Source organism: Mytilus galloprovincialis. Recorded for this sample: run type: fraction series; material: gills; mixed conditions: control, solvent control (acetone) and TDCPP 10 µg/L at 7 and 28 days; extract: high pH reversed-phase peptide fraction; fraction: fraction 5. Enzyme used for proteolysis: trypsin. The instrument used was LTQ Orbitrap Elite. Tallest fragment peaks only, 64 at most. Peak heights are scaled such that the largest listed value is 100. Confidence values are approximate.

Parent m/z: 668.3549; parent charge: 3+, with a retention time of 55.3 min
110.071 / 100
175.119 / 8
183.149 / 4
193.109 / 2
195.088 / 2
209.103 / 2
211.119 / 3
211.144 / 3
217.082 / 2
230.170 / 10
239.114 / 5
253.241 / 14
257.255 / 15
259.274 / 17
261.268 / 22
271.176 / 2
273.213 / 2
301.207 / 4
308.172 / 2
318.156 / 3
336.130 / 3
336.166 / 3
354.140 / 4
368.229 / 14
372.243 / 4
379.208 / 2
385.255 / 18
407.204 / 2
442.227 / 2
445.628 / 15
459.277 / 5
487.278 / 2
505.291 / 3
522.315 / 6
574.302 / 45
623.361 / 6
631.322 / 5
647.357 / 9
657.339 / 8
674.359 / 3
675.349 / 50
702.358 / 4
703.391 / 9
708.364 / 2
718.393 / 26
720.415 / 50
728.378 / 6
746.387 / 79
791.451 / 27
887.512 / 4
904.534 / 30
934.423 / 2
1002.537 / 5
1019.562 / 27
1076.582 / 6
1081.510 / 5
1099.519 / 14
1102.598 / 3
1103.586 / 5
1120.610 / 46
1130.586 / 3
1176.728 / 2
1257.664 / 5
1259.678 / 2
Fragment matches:
mz,ion
175.119,y1
385.255,y3
522.315,y4
623.361,y5
720.415,y6
791.451,y7
904.534,y8
1019.562,y9
1120.610,y10
1257.664,y11
301.207,b1
372.243,b2
459.277,b3
574.302,b4
675.349,b5
746.387,b6
442.227,b7(2+)
1099.519,b9
271.176,y2-NH3
368.229,y3-NH3
505.291,y4-NH3
703.391,y6-NH3
887.512,y8-NH3
1002.537,y9-NH3
1102.598,y10-H2O
1103.586,y10-NH3
657.339,b5-H2O
728.378,b6-H2O
1081.510,b9-H2O
273.213,a1
647.357,a5
718.393,a6
183.149,internal PI-CO
209.103,internal AH
211.119,internal HT-CO
211.144,internal PI
217.082,internal DT
239.114,internal HT
318.156,internal PTH-H2O
336.130,internal HTD-H2O
336.166,internal PTH
354.140,internal HTD
407.204,internal APTH
110.071,immonium H
230.170,whole tag
Possible sequences:
* (+229.16)-AASDTAHTDLAPTHPIR, 99%
Modifications: a TMT 6/10/11-plex tag on the N-terminus
Calculated mass: 2002.0435 Da
Precursor mass error: -0.3 ppm
Explained intensity: 84%
Cleavages seen: 15 of 16
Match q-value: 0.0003
Protein: 14-3-3 protein epsilon (MGAL_10B038779, A0A8B6GKK5)
Protein's organism: Mytilus galloprovincialis
Measured neutral mass: 2002.043 Da
Residues the ladder does not order: P15-I16